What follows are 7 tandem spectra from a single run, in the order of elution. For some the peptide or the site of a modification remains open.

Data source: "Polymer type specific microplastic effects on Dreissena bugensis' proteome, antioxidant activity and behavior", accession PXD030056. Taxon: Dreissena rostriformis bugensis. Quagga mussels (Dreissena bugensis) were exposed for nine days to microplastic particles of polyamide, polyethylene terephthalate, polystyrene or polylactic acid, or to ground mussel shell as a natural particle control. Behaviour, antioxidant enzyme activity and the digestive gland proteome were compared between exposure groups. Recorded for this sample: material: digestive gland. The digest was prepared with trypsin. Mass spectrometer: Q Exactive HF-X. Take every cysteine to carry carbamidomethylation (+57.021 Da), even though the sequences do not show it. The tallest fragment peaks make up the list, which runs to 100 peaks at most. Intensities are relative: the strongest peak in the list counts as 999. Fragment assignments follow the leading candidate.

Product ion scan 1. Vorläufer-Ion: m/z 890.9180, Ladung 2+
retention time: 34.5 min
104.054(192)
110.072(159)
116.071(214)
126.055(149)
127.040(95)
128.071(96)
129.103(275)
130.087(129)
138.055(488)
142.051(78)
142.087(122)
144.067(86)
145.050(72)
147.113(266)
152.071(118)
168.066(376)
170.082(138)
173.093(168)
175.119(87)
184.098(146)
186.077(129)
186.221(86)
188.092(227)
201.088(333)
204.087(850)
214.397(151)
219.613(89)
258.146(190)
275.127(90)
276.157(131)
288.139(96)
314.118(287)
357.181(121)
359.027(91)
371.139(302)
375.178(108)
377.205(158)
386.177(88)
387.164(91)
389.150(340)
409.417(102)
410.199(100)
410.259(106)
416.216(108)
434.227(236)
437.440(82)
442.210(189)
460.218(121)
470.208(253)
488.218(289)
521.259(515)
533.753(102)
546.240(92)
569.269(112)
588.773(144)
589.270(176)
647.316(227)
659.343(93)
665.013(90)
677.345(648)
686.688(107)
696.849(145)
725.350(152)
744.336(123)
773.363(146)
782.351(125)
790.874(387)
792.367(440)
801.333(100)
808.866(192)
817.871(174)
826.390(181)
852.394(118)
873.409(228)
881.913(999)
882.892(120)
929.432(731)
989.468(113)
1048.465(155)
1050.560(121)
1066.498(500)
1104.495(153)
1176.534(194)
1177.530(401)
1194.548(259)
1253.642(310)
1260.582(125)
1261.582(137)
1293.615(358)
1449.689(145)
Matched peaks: 147.113 is y1+ | 276.157 is y2+ | 377.205 is y3+ | 434.227 is y4+ | 521.259 is y5+ | 677.345 is y7+ | 792.367 is y8+ | 929.432 is y9+ | 1066.498 is y10+ | 533.753 is y10++ | 1194.548 is y11+ | 1293.615 is y12+ | 647.316 is y12++ | 696.849 is y13++ | 1449.689 is y14+ | 725.350 is y14++ | 790.874 is y15++ | 826.390 is y16++ | 201.088 is b2+ | 389.150 is b4+ | 488.218 is b5+ | 852.394 is b8+ | 989.468 is b9+ | 1104.495 is b10+ | 1260.582 is b12+ | 817.871 is b16++ | 129.103 is y1-H2O+ | 130.087 is y1-NH3+ | 258.146 is y2-H2O+ | 416.216 is y4-H2O+ | 659.343 is y7-H2O+ | 1048.465 is y10-H2O+ | 1176.534 is y11-H2O+ | 1177.530 is y11-NH3+ | 588.773 is y11-H2O++ | 589.270 is y11-NH3++ | 782.351 is y15-NH3++ | 314.118 is b3-H2O+ | 371.139 is b4-H2O+ | 470.208 is b5-H2O+ | 569.269 is b6-H2O+ | 744.336 is b15-H2O++ | 808.866 is b16-H2O++ | 173.093 is a2+ | 881.913 is p-H2O++ | 275.127 is internal HH | 288.139 is internal MGV | 104.054 is imm. M | 110.072 is imm. H | 1261.582 is b12+ iso1
Suggested sequence: EAMGVVQHHDGVSGTEK
Confidence in the match: 0.99
Other contenders: -

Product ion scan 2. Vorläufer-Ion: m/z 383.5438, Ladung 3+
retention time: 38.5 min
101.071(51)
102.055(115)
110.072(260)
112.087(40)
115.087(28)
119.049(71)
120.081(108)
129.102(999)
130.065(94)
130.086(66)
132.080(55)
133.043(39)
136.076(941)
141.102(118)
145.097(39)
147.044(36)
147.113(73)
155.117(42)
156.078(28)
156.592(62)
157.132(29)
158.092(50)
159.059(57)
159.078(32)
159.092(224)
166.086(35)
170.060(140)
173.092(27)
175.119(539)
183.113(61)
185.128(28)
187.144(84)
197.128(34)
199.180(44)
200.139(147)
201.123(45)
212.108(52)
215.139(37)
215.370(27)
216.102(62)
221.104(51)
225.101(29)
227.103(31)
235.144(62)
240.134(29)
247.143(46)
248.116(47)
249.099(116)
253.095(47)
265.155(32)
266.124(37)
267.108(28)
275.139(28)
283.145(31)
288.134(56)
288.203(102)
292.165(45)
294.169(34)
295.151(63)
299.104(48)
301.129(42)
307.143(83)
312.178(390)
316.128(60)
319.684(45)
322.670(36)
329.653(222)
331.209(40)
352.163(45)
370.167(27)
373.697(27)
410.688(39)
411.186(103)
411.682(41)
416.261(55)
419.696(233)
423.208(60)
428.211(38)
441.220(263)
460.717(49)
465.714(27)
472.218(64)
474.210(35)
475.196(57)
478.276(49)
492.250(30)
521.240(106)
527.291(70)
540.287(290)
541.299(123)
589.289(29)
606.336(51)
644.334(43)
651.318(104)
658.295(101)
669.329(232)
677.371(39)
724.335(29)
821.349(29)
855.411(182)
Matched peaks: none
Suggested sequence: unidentified

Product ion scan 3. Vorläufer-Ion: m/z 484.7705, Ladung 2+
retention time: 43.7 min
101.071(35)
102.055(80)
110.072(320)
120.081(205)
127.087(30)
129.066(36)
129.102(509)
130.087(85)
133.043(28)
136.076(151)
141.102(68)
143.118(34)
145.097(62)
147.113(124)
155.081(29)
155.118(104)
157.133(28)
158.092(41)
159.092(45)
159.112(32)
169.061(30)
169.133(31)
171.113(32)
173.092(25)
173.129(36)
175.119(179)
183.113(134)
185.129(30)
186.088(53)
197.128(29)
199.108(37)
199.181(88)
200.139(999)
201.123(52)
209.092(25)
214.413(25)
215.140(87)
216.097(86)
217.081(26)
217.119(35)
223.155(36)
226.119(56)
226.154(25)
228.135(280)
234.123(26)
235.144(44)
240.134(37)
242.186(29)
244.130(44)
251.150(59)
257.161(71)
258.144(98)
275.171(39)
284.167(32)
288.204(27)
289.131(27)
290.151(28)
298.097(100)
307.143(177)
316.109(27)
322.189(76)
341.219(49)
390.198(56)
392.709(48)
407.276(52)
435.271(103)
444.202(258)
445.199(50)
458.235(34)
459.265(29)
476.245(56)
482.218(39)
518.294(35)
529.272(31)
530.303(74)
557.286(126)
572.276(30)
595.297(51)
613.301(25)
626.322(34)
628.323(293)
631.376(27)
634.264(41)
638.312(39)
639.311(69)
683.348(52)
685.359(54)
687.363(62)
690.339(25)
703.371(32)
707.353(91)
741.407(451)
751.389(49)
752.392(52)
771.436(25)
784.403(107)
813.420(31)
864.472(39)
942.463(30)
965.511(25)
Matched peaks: 147.113 is y1+ | 307.143 is y2+ | 444.202 is y3+ | 557.286 is y4+ | 628.323 is y5+ | 741.407 is y6+ | 228.135 is b2+ | 341.219 is b3+ | 129.102 is y1-H2O+ | 130.087 is y1-NH3+ | 289.131 is y2-H2O+ | 200.139 is a2+ | 322.189 is internal ALH | 435.271 is internal IALH | 482.218 is internal ALHC | 110.072 is imm. H | 133.043 is imm. C(cam)
Suggested sequence: NIIALHCK
Confidence in the match: 0.95
Other contenders: -

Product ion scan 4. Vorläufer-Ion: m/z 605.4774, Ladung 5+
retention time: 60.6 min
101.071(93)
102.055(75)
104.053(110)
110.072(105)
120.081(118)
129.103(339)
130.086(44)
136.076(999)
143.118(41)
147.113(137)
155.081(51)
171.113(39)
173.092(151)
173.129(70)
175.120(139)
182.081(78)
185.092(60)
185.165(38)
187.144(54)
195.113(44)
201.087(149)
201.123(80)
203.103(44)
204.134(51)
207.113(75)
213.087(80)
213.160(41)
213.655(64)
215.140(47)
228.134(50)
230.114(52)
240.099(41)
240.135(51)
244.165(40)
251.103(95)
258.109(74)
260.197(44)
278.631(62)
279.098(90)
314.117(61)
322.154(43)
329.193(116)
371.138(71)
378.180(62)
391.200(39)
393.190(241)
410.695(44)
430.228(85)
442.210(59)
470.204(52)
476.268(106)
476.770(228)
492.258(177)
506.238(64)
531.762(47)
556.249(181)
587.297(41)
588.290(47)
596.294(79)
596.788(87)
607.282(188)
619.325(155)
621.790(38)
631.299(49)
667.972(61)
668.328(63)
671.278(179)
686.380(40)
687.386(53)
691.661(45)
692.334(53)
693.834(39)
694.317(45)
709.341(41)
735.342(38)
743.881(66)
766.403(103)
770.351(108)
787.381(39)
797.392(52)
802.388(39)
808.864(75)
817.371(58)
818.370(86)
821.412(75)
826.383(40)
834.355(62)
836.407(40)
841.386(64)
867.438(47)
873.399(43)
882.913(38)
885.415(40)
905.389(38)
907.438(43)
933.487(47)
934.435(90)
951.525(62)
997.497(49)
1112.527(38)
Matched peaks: 175.120 is y1+ | 322.154 is y2+ | 393.190 is y3+ | 556.249 is y4+ | 278.631 is y4++ | 671.278 is y5+ | 834.355 is y6+ | 905.389 is y7+ | 770.351 is y20+++ | 201.087 is b2+ | 587.297 is b6+ | 329.193 is y3-CH4SO+ | 492.258 is y4-CH4SO+ | 607.282 is y5-CH4SO+ | 841.386 is y7-CH4SO+ | 314.117 is b3-H2O+ | 371.138 is b4-H2O+ | 470.204 is b5-H2O+ | 621.790 is b12-H2O++ | 694.317 is b14-NH3++ | 808.864 is b16-H2O++ | 873.399 is b17-NH3++ | 102.055 is a1+ | 173.092 is a2+ | 101.071 is imm. Q | 104.053 is imm. M | 110.072 is imm. H | 136.076 is imm. Y
Suggested sequence: EAMGVVQHHDGVSGTEKQEVAYDYAM[Oxidation]R
Confidence in the match: 0.90
Other contenders: -

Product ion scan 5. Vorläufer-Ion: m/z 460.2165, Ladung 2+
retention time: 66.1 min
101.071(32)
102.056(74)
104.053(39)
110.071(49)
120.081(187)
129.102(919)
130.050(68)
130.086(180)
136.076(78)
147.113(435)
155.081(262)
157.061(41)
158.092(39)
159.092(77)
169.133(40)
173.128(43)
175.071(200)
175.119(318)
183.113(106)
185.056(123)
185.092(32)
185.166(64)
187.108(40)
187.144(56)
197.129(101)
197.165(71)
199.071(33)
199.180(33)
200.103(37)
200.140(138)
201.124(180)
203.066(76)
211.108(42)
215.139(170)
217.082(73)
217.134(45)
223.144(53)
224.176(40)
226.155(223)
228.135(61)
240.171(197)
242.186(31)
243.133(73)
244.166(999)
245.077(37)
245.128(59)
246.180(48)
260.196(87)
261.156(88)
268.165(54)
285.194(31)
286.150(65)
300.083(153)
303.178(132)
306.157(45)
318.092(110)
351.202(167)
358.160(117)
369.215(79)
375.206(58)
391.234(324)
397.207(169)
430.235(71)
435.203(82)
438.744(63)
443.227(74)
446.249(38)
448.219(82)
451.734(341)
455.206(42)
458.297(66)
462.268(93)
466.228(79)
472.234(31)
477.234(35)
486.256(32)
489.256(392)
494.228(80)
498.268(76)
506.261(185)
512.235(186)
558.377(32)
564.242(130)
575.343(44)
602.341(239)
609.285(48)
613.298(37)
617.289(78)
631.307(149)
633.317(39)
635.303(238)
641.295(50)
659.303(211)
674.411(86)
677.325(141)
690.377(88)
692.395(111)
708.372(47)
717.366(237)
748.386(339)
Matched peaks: 175.119 is y1+ | 303.178 is y2+ | 489.256 is y3+ | 602.341 is y4+ | 717.366 is y5+ | 203.066 is b2+ | 318.092 is b3+ | 158.092 is y1-NH3+ | 286.150 is y2-NH3+ | 472.234 is y3-NH3+ | 185.056 is b2-H2O+ | 300.083 is b3-H2O+ | 175.071 is a2+ | 101.071 is imm. Q | 159.092 is imm. W
Suggested sequence: DSDLWQR
Confidence in the match: 0.80
Other contenders: -

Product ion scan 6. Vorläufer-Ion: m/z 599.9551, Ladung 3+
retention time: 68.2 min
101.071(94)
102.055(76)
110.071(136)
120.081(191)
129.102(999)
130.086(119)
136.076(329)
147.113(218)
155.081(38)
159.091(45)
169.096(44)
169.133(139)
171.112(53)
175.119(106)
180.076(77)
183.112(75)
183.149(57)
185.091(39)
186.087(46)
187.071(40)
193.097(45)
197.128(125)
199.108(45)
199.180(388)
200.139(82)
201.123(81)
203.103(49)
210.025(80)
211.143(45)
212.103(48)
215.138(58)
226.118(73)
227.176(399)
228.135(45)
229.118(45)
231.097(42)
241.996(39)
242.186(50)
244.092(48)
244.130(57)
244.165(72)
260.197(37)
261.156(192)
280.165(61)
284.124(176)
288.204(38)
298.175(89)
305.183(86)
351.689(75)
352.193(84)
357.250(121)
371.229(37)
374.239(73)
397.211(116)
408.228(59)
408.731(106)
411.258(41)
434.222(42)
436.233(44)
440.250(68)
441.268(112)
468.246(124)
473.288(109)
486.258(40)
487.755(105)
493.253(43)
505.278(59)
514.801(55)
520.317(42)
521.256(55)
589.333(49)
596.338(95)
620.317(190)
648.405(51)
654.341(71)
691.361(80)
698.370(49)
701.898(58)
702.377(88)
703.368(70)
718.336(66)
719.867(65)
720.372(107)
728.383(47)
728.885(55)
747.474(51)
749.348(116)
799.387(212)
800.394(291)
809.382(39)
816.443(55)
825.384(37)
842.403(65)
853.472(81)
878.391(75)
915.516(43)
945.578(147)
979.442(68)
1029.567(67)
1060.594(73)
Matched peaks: 147.113 is y1+ | 261.156 is y2+ | 374.239 is y3+ | 505.278 is y4+ | 749.348 is y6+ | 878.391 is y7+ | 979.442 is y8+ | 242.186 is b2+ | 371.229 is b3+ | 129.102 is y1-H2O+ | 130.086 is y1-NH3+ | 244.130 is y2-NH3+ | 102.055 is imm. E | 136.076 is imm. Y
Suggested sequence: LKEVEGYTEEDMINK
Confidence in the match: 0.99
Other contenders: -

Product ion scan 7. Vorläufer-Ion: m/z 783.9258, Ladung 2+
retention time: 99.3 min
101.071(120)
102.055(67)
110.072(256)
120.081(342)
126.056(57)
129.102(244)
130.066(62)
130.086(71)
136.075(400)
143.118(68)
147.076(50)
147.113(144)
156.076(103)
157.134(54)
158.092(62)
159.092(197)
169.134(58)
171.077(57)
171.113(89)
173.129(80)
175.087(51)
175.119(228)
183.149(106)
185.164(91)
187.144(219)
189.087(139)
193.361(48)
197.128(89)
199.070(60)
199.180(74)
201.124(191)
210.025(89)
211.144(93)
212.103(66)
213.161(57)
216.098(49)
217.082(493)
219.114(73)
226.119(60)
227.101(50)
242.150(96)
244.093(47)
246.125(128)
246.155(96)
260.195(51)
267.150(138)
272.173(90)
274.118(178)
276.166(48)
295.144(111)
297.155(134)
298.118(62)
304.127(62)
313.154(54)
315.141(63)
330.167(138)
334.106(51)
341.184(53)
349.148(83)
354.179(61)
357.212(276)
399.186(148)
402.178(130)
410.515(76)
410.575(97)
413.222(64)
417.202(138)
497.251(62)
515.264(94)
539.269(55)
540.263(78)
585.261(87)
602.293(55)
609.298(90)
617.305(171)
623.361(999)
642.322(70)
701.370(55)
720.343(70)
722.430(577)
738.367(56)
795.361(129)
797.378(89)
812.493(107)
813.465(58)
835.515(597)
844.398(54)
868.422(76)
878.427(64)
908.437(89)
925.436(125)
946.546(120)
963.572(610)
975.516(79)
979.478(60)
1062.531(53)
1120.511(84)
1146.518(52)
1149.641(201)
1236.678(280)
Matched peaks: none
Suggested sequence: no confident match